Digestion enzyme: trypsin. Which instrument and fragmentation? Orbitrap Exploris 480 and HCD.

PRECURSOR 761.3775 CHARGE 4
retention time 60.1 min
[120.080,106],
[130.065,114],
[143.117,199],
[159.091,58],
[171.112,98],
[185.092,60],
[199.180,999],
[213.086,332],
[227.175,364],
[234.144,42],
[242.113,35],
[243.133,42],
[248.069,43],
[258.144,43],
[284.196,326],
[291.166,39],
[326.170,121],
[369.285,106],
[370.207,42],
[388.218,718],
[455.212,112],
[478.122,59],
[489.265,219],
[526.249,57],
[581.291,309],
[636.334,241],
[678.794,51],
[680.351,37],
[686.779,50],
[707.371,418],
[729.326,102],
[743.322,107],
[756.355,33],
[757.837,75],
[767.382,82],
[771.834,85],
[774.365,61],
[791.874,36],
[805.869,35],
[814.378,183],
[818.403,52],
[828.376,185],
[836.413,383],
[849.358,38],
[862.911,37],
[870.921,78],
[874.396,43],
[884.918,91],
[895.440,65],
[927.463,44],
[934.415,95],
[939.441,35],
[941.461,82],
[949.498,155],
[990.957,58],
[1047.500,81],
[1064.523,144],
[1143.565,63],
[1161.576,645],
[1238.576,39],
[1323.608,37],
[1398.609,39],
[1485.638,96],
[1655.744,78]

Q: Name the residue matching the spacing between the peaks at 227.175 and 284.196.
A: Between the peaks lies a gap of 57.021, matching glycine (G), for which the residue mass is 57.021.

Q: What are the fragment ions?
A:
  199.180 a_2
  388.218 y_4
  1161.576 y_11
  707.371 y_7
  836.413 y_8
  227.175 b_2
  213.086 internal PD
  284.196 b_3
  581.291 y_11++
  636.334 y_6
  489.265 y_5
  143.117 internal LG-CO
  949.498 y_9
  1064.523 y_10
  326.170 internal IPD
  455.212 internal PDIE
  120.080 imm(F)
  171.112 internal LG
  884.918 b_15++
  941.461 b_16++
  1047.500 b_18++
  1143.565 y_11-H2O
  185.092 internal PD-CO
  478.122 internal SC(+57.02)DD
  159.091 imm(W)
  526.249 internal PDIEA
  818.403 y_8-H2O
  258.144 internal GLS
  874.396 b_8
  248.069 internal SC(+57.02)
  234.144 y_2
  370.207 y_4-H2O
  243.133 internal IE
  291.166 y_3
  1323.608 y_23++
  791.874 b_14++
  939.441 y_25+++
  242.113 internal PGS

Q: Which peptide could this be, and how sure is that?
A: LLGLSC(+57.02)DDIQSHKDWIPDIEAFTPGSK, probability 0.99